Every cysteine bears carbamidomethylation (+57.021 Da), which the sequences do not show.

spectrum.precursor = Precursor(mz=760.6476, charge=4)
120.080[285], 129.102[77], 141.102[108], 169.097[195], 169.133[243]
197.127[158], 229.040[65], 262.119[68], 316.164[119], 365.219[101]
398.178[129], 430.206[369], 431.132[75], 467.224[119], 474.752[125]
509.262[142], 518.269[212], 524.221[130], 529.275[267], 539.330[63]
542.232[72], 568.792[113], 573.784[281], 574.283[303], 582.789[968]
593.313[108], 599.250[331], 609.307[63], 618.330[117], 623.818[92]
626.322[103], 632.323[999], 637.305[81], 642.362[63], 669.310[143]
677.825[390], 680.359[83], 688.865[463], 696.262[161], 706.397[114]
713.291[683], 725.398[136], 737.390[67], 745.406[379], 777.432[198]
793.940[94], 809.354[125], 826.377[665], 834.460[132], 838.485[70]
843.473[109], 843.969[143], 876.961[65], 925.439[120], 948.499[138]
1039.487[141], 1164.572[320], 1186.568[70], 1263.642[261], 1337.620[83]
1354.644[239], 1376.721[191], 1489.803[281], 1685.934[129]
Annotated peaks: 398.178 [y4]; 542.232 [y6]; 599.250 [y7]; 713.291 [y8]; 826.377 [y9]; 925.439 [y10]; 1039.487 [y11]; 1354.644 [y14]; 677.825 [y14(2+)]; 593.313 [b5]; 706.397 [b6]; 777.432 [b7]; 834.460 [b8]; 948.499 [b9]; 474.752 [b9(2+)]; 518.269 [b10(2+)]; 1164.572 [b11]; 582.789 [b11(2+)]; 1263.642 [b12]; 632.323 [b12(2+)]; 1376.721 [b13]; 688.865 [b13(2+)]; 1489.803 [b14]; 745.406 [b14(2+)]; 793.940 [b15(2+)]; 1685.934 [b16]; 843.473 [b16(2+)]; 524.221 [y6-18]; 696.262 [y8-17]; 809.354 [y9-17]; 1337.620 [y14-17]; 669.310 [y14-17(2+)]; 509.262 [b10-18(2+)]; 573.784 [b11-18(2+)]; 141.102 [internal PA-28]; 169.097 [internal PA]; 169.133 [internal PV-28]; 197.127 [internal PV]; 262.119 [internal FN]; 316.164 [internal PAF]; 365.219 [internal PVPA]; 430.206 [internal PAFN]; 529.275 [internal PAFNV]; 642.362 [internal PAFNVI]; 120.080 [F immonium]; 574.283 [b11-18(2+) M+1]; 843.969 [b16(2+) M+1]
Proposed peptide: RHIADLAGNSEVILPVPAFNVINGGSHAGN
Probability: 0.99
Modified residues: none | Calculated mass: 3038.5686 Da | Precursor error: -2.4 ppm | Share of listed intensity explained: 89% | Backbone bonds with an ion: 19 of 29 | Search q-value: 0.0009 | Protein match: Alpha-enolase (ENO1, P06733) | Organism: Homo sapiens | Neutral mass: 3038.561 Da | Specificity: one end was not made by the enzyme

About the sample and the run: Derived from Homo sapiens. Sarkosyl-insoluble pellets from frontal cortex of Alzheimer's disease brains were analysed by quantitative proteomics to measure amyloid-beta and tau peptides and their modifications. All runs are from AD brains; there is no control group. Sample conditions: material: frontal cortex; clinical group: Alzheimer's disease. Peptides were produced with Lys-N as the protease. Setup: Orbitrap Eclipse, HCD.